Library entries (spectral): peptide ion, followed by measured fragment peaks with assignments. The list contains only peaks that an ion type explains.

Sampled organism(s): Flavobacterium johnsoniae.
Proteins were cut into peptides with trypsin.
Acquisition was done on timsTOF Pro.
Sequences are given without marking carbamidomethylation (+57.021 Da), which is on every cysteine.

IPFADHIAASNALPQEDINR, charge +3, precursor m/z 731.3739
* 402.245=1 [y3]
* 433.227=1 [b8++]
* 512.261=3 [b10++]
* 517.269=1 [y4]
* 560.287=1 [b11-H2O++]
* 604.806=33 [b12++]
* 646.311=4 [y5]
* 661.349=21 [b13++]
* 774.377=4 [y6]
* 871.427=100 [y7]
* 936.499=2 [b9]
* 984.511=11 [y8]
* 1137.568=9 [b11]
* 1191.581=3 [b12-NH3]
* 1208.606=64 [b12]
* 1304.672=2 [b13-NH3]
* 1321.692=2 [b13]
* 1322.705=2 [b13 isotope]
* 1323.701=2 [b13 2nd isotope]
* 2192.107=17 [p]
Confidence in the match: 0.99